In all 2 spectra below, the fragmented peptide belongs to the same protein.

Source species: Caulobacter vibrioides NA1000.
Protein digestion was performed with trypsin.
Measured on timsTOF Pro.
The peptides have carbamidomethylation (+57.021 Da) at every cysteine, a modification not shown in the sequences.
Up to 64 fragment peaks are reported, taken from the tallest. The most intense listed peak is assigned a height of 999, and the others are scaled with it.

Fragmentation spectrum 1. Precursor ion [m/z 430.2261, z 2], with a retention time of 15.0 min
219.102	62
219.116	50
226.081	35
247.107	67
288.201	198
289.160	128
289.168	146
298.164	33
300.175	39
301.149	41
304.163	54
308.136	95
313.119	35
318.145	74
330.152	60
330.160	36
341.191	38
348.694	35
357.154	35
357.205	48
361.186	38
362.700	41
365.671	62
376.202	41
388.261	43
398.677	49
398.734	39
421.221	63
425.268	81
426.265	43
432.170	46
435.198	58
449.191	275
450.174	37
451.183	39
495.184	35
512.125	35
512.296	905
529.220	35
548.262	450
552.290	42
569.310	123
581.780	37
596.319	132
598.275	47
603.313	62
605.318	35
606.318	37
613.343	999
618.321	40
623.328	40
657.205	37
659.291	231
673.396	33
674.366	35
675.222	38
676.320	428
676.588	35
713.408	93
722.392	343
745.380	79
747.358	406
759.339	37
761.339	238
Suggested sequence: M[Oxidation]VTSHLR
Match confidence: 0.98
Next best: none found
Interpreted peaks:
- 288.20: y2
- 425.27: y3
- 512.30: y4
- 613.34: y5
- 247.11: b2
- 435.20: b4
- 596.32: y5-NH3
- 298.16: y5-H2O++
- 330.15: b3-H2O
- 219.12: a2
- 421.22: p-H2O++

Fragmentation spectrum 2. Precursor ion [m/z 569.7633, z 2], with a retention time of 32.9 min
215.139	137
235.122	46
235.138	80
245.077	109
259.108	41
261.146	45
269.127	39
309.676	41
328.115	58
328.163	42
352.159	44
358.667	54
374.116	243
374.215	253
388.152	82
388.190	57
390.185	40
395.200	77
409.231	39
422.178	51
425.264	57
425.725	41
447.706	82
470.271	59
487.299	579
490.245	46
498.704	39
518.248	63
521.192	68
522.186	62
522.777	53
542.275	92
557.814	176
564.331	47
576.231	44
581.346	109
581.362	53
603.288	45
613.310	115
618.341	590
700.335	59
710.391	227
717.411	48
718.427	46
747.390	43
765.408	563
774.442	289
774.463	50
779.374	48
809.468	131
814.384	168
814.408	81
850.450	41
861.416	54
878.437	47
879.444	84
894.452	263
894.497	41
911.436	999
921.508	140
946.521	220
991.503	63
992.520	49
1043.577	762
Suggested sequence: DEEFMLAQR
Match confidence: 0.99
Next best: none found
Interpreted peaks:
- 374.22: y3
- 487.30: y4
- 618.34: y5
- 309.68: y5++
- 765.41: y6
- 894.45: y7
- 245.08: b2
- 374.12: b3
- 521.19: b4
- 470.27: y4-NH3
Looks chimeric with: EIYVSAPHVEGVHLR (3+, m/z 569.31): y3 425.26, y6 710.39, y7 809.47, y8 946.52, y9 1043.58

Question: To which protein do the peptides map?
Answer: RNA polymerase sigma factor RpoH (rpoH, B8H3C3).

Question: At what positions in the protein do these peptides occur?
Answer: DEEFMLAQR (31-39), MVTSHLR (52-58).

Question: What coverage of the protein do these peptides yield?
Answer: Coverage 5% (16/295 residues).